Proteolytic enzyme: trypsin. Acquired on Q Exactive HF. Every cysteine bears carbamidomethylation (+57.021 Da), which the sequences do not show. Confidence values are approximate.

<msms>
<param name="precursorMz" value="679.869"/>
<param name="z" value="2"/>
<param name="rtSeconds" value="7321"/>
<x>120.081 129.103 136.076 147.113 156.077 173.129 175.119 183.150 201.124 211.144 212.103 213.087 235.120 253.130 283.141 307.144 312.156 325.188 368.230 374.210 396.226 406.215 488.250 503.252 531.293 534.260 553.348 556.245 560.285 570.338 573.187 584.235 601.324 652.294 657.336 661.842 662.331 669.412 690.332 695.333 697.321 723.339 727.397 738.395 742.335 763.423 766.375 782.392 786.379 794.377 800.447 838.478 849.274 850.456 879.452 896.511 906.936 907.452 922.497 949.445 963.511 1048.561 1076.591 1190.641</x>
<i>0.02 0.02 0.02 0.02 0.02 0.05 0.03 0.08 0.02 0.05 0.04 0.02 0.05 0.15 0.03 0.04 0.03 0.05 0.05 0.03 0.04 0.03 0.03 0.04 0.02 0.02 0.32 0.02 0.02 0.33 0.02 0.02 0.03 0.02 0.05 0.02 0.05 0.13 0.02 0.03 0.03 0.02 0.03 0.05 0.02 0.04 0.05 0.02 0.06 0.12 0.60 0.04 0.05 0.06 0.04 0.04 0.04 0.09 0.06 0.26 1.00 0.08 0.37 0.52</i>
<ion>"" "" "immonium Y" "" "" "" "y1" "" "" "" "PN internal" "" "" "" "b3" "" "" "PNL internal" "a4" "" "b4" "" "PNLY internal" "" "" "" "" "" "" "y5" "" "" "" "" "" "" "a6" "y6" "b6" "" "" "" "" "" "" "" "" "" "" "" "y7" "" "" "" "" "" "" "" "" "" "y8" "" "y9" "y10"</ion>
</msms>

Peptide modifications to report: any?
No.

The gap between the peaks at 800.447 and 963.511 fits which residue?
A difference of 163.064 is observed; it matches tyrosine (Y), residue mass 163.063.

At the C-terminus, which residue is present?
Arginine [R].

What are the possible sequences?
{"APNLYMVPQGIR": 0.99}

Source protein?
Myoferlin (MYOF, Q9NZM1, Homo sapiens), residues 1287 to 1298.

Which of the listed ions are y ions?
y1, y5, y6, y7, y8, y9 and y10.

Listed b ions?
b3, b4 and b6.